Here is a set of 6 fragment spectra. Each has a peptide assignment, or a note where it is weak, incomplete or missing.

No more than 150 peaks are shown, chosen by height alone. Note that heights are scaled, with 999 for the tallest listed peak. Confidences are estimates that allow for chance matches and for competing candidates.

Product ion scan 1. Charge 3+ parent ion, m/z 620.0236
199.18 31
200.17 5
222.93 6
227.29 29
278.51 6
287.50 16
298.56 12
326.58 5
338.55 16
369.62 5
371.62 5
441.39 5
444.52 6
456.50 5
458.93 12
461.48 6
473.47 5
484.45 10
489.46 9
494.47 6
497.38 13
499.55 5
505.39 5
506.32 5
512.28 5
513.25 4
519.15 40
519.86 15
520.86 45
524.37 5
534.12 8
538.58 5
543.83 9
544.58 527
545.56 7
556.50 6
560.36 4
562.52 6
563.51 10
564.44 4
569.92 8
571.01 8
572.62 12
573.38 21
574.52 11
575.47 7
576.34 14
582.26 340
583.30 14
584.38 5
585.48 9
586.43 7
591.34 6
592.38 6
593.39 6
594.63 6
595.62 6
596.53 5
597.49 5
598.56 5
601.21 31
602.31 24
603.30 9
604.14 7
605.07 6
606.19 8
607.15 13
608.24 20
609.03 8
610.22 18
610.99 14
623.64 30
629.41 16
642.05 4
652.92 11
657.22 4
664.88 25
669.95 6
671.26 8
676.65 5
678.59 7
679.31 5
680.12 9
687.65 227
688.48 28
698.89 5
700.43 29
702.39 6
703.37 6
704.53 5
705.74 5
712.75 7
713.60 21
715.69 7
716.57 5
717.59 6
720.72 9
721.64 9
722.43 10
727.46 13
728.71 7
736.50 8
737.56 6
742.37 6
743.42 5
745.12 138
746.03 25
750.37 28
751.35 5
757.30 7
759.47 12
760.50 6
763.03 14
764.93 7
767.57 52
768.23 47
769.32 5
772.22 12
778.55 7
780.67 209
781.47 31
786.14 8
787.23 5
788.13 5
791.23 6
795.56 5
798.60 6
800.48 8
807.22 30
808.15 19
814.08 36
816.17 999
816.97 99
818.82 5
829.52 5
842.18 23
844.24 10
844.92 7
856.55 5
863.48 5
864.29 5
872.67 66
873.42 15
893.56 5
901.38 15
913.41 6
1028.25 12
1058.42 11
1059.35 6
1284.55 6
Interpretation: ILAADKPYILADELRR with an M+1 precursor
Match probability: 99%
Protein's organism: Bemisia tabaci
Neutral mass: 1857.049 Da (M+1 peak)
Ion assignments: 573.38 is y4; 623.64 is y10++; 687.65 is y11++; 745.12 is y12++; 780.67 is y13++; 520.86 is y13+++; 816.17 is y14++; 544.58 is y14+++; 582.26 is y15+++; 227.29 is b2; 842.18 is b15++; 807.22 is y14-H2O++; 199.18 is a2; 574.52 is y4 M+1

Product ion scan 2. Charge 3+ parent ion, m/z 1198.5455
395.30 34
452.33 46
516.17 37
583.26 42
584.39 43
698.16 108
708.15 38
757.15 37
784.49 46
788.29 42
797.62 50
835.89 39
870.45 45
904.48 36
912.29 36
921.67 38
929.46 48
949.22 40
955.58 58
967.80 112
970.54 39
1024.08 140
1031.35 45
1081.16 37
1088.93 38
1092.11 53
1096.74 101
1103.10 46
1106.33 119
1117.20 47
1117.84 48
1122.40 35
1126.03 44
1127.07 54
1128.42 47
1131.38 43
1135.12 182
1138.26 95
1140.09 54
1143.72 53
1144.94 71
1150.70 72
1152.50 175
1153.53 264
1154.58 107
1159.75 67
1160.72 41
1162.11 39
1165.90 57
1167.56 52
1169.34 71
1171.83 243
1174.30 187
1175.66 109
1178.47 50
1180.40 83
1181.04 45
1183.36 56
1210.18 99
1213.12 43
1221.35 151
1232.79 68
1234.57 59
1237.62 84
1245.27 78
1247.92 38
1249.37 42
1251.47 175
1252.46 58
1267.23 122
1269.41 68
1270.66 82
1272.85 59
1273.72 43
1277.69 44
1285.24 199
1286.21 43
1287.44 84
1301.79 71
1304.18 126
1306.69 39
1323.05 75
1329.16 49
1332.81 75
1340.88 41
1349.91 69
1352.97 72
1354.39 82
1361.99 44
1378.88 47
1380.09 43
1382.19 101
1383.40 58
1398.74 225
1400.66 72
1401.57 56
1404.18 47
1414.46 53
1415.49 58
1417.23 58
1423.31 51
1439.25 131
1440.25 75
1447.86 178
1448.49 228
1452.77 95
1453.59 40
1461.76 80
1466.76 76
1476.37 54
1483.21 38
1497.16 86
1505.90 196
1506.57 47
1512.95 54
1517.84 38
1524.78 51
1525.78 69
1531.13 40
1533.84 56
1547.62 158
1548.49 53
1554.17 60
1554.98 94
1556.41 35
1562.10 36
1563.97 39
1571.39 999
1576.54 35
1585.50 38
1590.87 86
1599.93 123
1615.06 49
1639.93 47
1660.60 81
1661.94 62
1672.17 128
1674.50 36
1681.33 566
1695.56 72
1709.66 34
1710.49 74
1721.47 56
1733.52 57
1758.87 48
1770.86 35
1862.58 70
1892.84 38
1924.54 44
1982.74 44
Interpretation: TAPSNISDAESTLLM(ox)GEEYNAMVQNIVDMGYGR with an M+1 precursor
Match probability: 85%
Not ruled out: TAPSNISDAESTLLMGEEYNAM(ox)VQNIVDMGYGR with an M+1 precursor (confidence 10%)
The fragments leave the site open.
Protein's organism: Bemisia tabaci
Neutral mass: 3592.615 Da (M+1 peak)
Ion assignments, assuming the first: 583.26 is y5; 698.16 is y6; 1152.50 is y10; 1251.47 is y11; 1153.53 is y20++; 1210.18 is y21++; 1304.18 is y23++; 1404.18 is y25++; 1174.30 is b12; 1287.44 is b13; 1400.66 is b14; 1547.62 is b15; 1733.52 is b17; 1862.58 is b18; 1106.33 is b21++; 1171.83 is b22++; 1221.35 is b23++; 1285.24 is b24++; 1398.74 is b26++; 1448.49 is b27++; 1505.90 is b28++; 1571.39 is b29++; 1599.93 is b30++; 1681.33 is b31++; 1452.77 is y26-H2O++; 1439.25 is b27-H2O++; 1590.87 is b30-H2O++; 1672.17 is b31-H2O++; 1096.74 is y19++ or b21-H2O++; 1252.46 is y11 M+1; 1401.57 is b14 M+1; 1548.49 is b15 M+1

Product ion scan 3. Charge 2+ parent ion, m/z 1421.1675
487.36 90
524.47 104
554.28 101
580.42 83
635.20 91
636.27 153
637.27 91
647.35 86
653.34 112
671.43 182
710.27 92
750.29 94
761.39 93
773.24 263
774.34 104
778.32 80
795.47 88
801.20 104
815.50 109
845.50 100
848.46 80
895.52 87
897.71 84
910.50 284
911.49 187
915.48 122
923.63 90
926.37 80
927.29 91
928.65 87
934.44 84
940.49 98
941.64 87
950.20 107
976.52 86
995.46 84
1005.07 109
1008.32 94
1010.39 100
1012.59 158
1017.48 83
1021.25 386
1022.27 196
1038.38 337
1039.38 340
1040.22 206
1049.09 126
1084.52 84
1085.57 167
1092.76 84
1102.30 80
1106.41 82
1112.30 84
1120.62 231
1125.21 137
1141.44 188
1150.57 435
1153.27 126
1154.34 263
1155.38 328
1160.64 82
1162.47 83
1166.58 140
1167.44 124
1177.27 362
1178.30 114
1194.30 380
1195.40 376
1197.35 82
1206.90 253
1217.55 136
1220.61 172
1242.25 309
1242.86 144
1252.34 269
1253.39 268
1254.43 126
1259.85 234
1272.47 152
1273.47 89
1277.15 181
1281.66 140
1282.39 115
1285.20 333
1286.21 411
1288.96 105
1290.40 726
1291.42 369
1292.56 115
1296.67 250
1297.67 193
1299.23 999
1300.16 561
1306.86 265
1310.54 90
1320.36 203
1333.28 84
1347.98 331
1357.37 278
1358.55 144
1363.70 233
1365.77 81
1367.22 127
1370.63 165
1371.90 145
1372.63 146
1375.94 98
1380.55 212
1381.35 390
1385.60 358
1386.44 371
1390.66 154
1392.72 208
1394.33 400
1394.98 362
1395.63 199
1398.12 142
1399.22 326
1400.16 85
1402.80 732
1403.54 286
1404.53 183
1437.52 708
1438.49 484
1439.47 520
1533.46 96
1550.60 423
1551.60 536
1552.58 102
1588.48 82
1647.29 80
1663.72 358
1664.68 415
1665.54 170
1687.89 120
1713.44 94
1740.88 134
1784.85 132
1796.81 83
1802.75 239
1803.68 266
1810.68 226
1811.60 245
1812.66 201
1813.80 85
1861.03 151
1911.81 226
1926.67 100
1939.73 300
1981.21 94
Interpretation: TQQAIEGSSQFLIGQVDQHHC(mmts)GWPK with an M+1 precursor
Match probability: 60%
Not ruled out: TQQAIEGSSQFLIGQVDQ(deam)HHC(mmts)GWPK (confidence 35%)
The 1 Da shift has two readings: isotope or deamidation.
Neutral mass: 2840.320 Da (M+1 peak)
Ion assignments, assuming the first: 636.27 is y5; 773.24 is y6; 1038.38 is y8; 1153.27 is y9; 1252.34 is y10; 1380.55 is y11; 1437.52 is y12; 1550.60 is y13; 1663.72 is y14; 1810.68 is y15; 1085.57 is y19++; 1242.25 is y22++; 1403.54 is b13; 1802.75 is b17; 1299.23 is b23++; 653.34 is b6-H2O; 710.27 is b7-H2O; 1385.60 is b13-H2O; 1784.85 is b17-H2O; 774.34 is y6 M+1; 1386.44 is b13-H2O M+1; 1404.53 is b13 M+1; 1438.49 is y12 M+1; 1664.68 is y14 M+1; 1803.68 is b17 M+1; 1811.60 is y15 M+1

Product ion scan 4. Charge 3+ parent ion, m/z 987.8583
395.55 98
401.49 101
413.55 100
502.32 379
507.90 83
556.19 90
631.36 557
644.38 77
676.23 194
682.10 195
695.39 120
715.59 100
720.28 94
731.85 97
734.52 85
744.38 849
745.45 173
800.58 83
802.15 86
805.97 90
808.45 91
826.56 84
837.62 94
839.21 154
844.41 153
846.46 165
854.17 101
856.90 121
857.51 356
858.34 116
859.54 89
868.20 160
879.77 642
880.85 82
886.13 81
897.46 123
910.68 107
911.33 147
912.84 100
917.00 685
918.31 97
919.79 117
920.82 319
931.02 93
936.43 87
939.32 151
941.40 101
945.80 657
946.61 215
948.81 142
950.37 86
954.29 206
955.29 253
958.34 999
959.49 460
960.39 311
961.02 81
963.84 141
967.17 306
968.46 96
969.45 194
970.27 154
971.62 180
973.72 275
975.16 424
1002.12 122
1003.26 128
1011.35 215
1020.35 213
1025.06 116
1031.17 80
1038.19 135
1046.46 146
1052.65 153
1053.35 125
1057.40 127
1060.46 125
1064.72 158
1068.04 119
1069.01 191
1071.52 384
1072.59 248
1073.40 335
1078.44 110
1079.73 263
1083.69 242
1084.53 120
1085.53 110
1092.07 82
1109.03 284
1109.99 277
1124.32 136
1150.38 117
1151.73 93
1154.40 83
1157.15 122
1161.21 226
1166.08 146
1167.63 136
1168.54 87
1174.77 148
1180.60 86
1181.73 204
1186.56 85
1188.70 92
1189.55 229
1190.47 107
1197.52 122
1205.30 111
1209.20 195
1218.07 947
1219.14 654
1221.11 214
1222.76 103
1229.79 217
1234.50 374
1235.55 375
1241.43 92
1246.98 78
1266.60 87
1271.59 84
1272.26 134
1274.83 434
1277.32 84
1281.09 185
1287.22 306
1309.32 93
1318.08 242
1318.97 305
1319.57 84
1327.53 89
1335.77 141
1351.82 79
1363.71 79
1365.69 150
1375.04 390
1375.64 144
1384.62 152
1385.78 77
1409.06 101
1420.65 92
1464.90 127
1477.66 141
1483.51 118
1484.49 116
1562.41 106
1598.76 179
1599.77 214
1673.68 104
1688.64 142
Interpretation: VLLSIGGWADKEDVDKYLTLLETPER with an M+1 precursor
Match probability: 99%
Protein's organism: Bemisia tabaci
Neutral mass: 2960.553 Da (M+1 peak)
Ion assignments: 502.32 is y4; 631.36 is y5; 744.38 is y6; 857.51 is y7; 958.34 is y8; 1071.52 is y9; 1234.50 is y10; 1477.66 is y12; 846.46 is y14++; 975.16 is y16++; 1068.04 is y18++; 1161.21 is y19++; 1189.55 is y20++; 1218.07 is y21++; 1274.83 is y22++; 1318.08 is y23++; 1375.04 is y24++; 917.00 is y24+++; 826.56 is b8; 897.46 is b9; 1384.62 is b13; 1598.76 is b15; 945.80 is b17++; 1002.12 is b18++; 1052.65 is b19++; 1109.03 is b20++; 644.38 is y16-H2O+++; 808.45 is b8-H2O; 745.45 is y6 M+1; 858.34 is y7 M+1; 959.49 is y8 M+1; 1072.59 is y9 M+1; 1385.78 is b13 M+1; 1599.77 is b15 M+1

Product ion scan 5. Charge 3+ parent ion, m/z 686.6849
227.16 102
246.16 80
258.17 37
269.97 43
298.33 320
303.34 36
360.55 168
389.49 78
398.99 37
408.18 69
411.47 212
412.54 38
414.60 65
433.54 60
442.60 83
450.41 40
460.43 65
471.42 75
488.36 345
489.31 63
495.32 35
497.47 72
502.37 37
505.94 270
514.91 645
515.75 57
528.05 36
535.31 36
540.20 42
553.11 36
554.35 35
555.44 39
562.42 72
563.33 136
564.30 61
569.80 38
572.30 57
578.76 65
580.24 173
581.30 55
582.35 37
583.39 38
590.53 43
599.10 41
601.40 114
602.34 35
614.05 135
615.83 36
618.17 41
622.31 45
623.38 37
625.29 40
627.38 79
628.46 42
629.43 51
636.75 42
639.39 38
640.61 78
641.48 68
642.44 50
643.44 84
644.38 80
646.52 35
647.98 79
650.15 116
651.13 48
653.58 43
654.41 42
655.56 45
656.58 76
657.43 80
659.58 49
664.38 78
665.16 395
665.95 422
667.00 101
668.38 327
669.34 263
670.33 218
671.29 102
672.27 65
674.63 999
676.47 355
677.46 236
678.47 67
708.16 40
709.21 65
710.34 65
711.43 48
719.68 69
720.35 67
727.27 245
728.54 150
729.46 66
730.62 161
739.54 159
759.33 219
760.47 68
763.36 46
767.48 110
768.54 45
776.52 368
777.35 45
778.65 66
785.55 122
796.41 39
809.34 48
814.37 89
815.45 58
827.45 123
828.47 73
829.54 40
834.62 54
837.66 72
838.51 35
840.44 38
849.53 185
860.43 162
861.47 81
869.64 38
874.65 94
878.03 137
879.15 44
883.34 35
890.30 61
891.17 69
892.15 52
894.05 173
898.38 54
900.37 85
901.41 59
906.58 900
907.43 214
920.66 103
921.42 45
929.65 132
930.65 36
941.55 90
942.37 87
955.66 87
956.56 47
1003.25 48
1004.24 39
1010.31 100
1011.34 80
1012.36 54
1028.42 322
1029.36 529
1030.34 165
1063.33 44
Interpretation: QAPSPVFSSQPATASIQGGAR with an M+1 precursor
Match probability: 95%
Protein's organism: Bemisia tabaci
Neutral mass: 2057.033 Da (M+1 peak)
Ion assignments: 246.16 is y2; 488.36 is y5; 601.40 is y6; 759.33 is y8; 860.43 is y9; 1028.42 is y11; 514.91 is y11++; 665.95 is y14++; 739.54 is y15++; 929.65 is y19++; 580.24 is b6; 727.27 is b7; 814.37 is b8; 1029.36 is b10; 650.15 is b13++; 785.55 is b16++; 849.53 is b17++; 878.03 is b18++; 906.58 is b19++; 676.47 is b14-H2O++; 776.52 is b16-H2O++; 489.31 is y5 M+1; 581.30 is b6 M+1; 602.34 is y6 M+1; 760.47 is y8 M+1; 815.45 is b8 M+1; 861.47 is y9 M+1; 1030.34 is b10 M+1

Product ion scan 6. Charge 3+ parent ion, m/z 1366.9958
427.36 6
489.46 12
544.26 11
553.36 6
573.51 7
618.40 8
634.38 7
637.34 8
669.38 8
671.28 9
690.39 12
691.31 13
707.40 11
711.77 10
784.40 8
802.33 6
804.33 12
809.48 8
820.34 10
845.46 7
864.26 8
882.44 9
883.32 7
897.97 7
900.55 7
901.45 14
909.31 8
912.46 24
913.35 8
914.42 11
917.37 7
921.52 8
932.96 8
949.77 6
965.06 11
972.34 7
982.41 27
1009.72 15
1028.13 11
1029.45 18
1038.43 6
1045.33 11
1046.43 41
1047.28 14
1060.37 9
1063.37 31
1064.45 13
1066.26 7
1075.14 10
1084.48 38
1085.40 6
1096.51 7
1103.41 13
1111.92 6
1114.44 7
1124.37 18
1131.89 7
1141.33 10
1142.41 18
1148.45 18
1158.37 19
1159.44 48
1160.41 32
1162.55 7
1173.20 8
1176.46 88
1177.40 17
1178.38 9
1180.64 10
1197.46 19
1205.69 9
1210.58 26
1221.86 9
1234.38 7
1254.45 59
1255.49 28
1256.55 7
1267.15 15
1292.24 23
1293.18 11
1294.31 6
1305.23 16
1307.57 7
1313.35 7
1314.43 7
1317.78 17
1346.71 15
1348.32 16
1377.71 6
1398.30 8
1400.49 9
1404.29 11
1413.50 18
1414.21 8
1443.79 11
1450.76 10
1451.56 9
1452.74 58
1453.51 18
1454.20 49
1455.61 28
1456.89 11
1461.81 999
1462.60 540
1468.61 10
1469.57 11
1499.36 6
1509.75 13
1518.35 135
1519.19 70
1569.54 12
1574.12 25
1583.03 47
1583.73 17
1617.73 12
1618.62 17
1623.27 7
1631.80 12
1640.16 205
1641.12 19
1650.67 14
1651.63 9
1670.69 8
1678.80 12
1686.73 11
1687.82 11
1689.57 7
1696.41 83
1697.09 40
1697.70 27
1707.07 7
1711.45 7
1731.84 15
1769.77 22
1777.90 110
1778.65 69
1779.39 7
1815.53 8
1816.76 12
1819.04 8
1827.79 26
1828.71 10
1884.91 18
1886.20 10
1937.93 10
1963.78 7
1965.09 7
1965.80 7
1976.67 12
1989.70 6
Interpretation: SGNADVYLNEIPGGQYTNLQFQAYSLGLGDFFEDVKK with an M+1 precursor
Match probability: 98%
Protein's organism: Bemisia tabaci
Neutral mass: 4097.966 Da (M+1 peak)
Ion assignments: 912.46 is y7; 1084.48 is y9; 1254.45 is y11; 982.41 is y17++; 1210.58 is y21++; 1292.24 is y22++; 1461.81 is y26++; 1518.35 is y27++; 1583.03 is y28++; 1640.16 is y29++; 1696.41 is y30++; 1777.90 is y31++; 1827.79 is y32++; 1063.37 is b10; 1176.46 is b11; 1452.74 is y26-H2O++; 1159.44 is b11-NH3; 913.35 is y7 M+1; 1064.45 is b10 M+1; 1085.40 is y9 M+1; 1160.41 is b11-NH3 M+1; 1177.40 is b11 M+1

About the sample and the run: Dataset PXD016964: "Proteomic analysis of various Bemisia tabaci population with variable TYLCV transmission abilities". Sample origin: Bemisia tabaci. The sample: material: whole adult insects; medium: cotton seedlings. Digestion of the proteins employed trypsin. These spectra were measured on LTQ Orbitrap Velos. Expect fragment mass errors of up to 0.5 m/z.